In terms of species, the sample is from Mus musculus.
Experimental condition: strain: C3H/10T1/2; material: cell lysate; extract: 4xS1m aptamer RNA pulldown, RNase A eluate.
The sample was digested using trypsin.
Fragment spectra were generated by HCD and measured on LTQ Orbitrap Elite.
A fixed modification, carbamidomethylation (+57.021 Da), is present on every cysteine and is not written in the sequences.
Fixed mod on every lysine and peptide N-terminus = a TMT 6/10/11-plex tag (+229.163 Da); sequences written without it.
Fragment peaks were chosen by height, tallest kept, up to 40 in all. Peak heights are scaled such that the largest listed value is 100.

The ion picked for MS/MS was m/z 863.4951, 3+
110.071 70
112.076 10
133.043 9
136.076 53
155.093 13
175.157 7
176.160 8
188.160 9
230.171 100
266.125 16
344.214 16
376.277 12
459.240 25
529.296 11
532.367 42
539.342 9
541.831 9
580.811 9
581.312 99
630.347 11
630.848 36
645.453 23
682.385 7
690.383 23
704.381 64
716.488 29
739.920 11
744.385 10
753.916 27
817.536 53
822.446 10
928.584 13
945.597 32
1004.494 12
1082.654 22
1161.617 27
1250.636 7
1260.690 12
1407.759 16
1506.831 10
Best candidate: NDTKEDVFVHQTAIKR
Posterior probability: 99%
Precursor error: -2.2 ppm
Backbone bonds with an ion: 11 of 15
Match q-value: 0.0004
Protein match: Y-box-binding protein 2 (Ybx2, Q9Z2C8)
Location: 115-130
Measured neutral mass: 2587.463 Da
Order not shown by the fragments: T3-D6, K15-R16
Marked peaks: 110.071 [imm. H] | 230.171 [intact tag] | 266.125 [internal HQ] | 344.214 [b1+] | 459.240 [b2+] | 532.367 [y2+] | 541.831 [y7++] | 581.312 [b6++] | 630.848 [b7++] | 645.453 [y3+] | 704.381 [b8++] | 716.488 [y4+] | 753.916 [b9++] | 817.536 [y5+] | 822.446 [b10++] | 928.584 [y6-NH3+] | 945.597 [y6+] | 1082.654 [y7+] | 1161.617 [b6+] | 1260.690 [b7+] | 1407.759 [b8+] | 1506.831 [b9+]